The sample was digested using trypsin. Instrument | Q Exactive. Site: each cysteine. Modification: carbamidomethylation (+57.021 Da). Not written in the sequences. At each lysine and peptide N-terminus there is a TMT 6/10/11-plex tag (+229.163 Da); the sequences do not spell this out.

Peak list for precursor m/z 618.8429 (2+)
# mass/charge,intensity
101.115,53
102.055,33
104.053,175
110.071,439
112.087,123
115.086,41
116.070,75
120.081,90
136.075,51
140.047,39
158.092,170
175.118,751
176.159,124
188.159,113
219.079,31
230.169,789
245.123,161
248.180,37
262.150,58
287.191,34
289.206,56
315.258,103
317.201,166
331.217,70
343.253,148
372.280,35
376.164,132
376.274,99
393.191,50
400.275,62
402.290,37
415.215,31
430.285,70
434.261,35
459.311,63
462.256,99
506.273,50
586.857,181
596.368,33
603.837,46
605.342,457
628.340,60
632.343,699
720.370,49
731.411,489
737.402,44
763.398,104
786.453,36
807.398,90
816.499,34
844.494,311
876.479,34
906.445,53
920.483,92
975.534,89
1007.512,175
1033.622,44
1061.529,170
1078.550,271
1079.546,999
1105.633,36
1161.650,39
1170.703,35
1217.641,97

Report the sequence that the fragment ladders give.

With m/z 618.8429 and charge 2+, the precursor has a neutral mass of 1235.671 Da.

In the y series, reading runs from the C-terminus and begins at water plus a proton (19.018):
y1 175.118: +156.100 = R
y2 262.150: +87.032 = S
y3 393.191: +131.041 = M
y4 506.273: +113.082 = L/I
y5 605.342: +99.069 = V
y6 720.370: +115.028 = D
y7 807.398: +87.028 = S
y8 920.483: +113.085 = L/I
Remaining mass between the last y ion and MH+: 316.20 = S with the terminal +229.16

In the b series, reading runs from the N-terminus and begins at a proton (1.007):
b1 317.201: +316.194 = S with the terminal +229.16
b2 430.285: +113.084 = L/I
b4 632.343: +202.058 = a gap that fits A + M, or D + S (order open)
b5 731.411: +99.068 = V
b6 844.494: +113.083 = L/I
b7 975.534: +131.040 = M
Subtract the last b ion from the whole peptide (MH+, less water): 243.13 = a gap that fits R + S (order open)

The peptide comes out as SLSDVIMSR, calculated mass 1235.675 Da. The mass differences alone cannot distinguish L from I.

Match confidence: very high, 99%
Labelled peaks: 104.053 (imm(M)) | 112.087 (imm(R-NH3)) | 158.092 (y1-NH3) | 175.118 (y1) | 219.079 (int MS) | 230.169 (tag ion) | 245.123 (y2-NH3) | 262.150 (y2) | 289.206 (a1) | 317.201 (b1) | 376.164 (y3-NH3) | 393.191 (y3) | 402.290 (a2) | 415.215 (int LSDV) | 430.285 (b2) | 506.273 (y4) | 605.342 (y5) | 632.343 (b4) | 720.370 (y6) | 731.411 (b5) | 807.398 (y7) | 816.499 (a6) | 844.494 (b6) | 920.483 (y8) | 975.534 (b7)